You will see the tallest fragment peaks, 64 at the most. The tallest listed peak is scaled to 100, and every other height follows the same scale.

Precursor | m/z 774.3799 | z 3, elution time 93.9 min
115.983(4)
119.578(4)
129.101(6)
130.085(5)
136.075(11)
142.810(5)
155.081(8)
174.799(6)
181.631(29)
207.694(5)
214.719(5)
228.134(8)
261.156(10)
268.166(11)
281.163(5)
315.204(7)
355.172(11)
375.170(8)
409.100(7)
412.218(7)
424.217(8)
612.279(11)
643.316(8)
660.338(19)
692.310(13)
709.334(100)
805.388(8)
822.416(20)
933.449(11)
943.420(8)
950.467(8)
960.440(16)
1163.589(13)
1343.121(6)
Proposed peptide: ATLM[Oxidation]NIADNPTNVQLPGMYNK [probable, 90%]
Modifications: oxidation on M4 | Precursor error: -0.6 ppm | Intensity explained: 80% | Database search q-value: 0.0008
What each peak is:
m/z 709.33: y6
m/z 822.42: y7
m/z 660.34: b6
m/z 960.44: b9
m/z 692.31: y6-NH3
m/z 1163.59: y10
m/z 268.17: b3-H2O
m/z 933.45: y8-NH3
m/z 612.28: y5
m/z 136.08: immonium Y
m/z 355.17: y6^2
m/z 261.16: y2
m/z 228.13: internal-NI
m/z 643.32: b6-NH3
m/z 375.17: internal-LM[Oxidation]N
m/z 950.47: y8
m/z 155.08: b2-H2O
m/z 805.39: y7-NH3
m/z 943.42: b9-NH3
m/z 424.22: y3
m/z 412.22: internal-PTNV
m/z 129.10: y1-H2O
m/z 130.09: y1-NH3

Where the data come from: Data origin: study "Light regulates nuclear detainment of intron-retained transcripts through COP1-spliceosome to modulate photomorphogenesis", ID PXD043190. Taxon: Arabidopsis thaliana. Recorded for this sample: genotype: DCS1 overexpression (YFP tag); treatment: immunoprecipitation bait DCS1 (YFP tag). For digestion, trypsin was used. Spectra were recorded on Orbitrap Fusion using HCD fragmentation.